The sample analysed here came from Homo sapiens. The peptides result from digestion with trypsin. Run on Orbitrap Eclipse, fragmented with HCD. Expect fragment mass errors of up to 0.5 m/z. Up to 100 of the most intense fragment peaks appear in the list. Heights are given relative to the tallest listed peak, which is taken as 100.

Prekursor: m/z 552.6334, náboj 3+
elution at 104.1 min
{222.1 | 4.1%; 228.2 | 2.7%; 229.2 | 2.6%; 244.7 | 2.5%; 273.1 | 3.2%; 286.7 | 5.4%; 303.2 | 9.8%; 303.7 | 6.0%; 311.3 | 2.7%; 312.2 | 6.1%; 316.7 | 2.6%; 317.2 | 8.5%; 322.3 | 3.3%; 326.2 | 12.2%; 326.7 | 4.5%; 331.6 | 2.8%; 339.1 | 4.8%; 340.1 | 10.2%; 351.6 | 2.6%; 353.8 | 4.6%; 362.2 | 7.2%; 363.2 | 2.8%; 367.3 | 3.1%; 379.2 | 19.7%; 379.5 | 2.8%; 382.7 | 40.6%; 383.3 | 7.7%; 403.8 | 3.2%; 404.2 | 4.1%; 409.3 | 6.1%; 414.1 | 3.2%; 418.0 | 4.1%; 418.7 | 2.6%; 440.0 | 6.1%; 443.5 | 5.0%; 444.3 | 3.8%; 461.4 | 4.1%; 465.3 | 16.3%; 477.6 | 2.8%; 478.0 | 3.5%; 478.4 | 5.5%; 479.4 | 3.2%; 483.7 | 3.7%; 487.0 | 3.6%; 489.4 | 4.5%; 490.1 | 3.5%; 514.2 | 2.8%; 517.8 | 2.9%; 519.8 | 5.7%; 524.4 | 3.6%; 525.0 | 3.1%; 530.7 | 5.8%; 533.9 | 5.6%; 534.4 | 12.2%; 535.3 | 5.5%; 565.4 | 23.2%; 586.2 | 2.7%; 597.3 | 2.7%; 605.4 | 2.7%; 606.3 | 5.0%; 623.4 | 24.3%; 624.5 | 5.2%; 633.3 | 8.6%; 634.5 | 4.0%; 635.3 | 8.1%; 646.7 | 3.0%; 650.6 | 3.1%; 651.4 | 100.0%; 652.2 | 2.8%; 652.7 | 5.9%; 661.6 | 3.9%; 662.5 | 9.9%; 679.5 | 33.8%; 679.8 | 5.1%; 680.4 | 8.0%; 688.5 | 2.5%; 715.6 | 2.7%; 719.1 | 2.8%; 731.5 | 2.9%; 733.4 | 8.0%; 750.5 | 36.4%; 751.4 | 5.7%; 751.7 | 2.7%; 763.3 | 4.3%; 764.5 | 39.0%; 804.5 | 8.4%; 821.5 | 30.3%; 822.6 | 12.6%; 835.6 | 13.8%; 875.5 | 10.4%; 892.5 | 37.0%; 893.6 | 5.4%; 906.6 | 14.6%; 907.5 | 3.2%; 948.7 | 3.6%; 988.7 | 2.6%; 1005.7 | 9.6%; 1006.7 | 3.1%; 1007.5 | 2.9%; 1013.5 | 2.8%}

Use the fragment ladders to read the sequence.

A precursor at m/z 552.6334 with charge 3+ means a neutral mass of 1654.878 Da.

Reading from the C-terminal end, the y series starts at water plus a proton (19.018):
y 379.2: +360.2 = a gap that this step does not resolve
y 478.4: +99.2 = V
y 565.4: +87.0 = S
y 679.5: +114.1 = N
y 750.5: +71.0 = A
y 821.5: +71.0 = A
y 892.5: +71.0 = A
y 1005.7: +113.2 = L/I
Mass difference, last y ion to MH+: 650.2 = a gap (could be C(+57.02) + W, after taking off the terminal +304.21, in either order)

b ions read from the N-terminal end; the starting point is a proton (1.007):
b1 465.3: +464.3 = C(+57.02) with the terminal +304.21
b 651.4: +186.1 = a gap (could be W, or A + D, or E + G, or S + V, in either order)
b 764.5: +113.1 = L/I
b 835.6: +71.1 = A
b 906.6: +71.0 = A

These steps get as far as (+304.21)-C(+57.02)[186.1 Da]LAAANSV[360.2 Da], leaving the gaps open. Each L may be isoleucine.

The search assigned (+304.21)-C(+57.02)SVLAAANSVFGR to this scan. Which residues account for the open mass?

Gap 186.1 -> SV (186.100)
Gap 360.2 -> FGR (360.191)
The whole peptide comes to 1654.879 Da, against 1654.878 measured.

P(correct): 99%
Explained peaks: y6++ = 340.1 | y3 = 379.2 | b1 = 465.3 | y4 = 478.4 | a2 = 524.4 | b2-H2O = 534.4 | b2-H2O M+1 = 535.3 | y5 = 565.4 | a3 = 623.4 | b3-H2O = 633.3 | b3-H2O M+1 = 634.5 | b3 = 651.4 | y6-NH3 = 662.5 | y6 = 679.5 | y7-NH3 = 733.4 | y7 = 750.5 | y7 M+1 = 751.4 | b4 = 764.5 | y8-NH3 = 804.5 | y8 = 821.5 | y8 M+1 = 822.6 | b5 = 835.6 | y9-NH3 = 875.5 | y9 = 892.5 | y9 M+1 = 893.6 | b6 = 906.6 | b6 M+1 = 907.5 | y10 = 1005.7 | y10 M+1 = 1006.7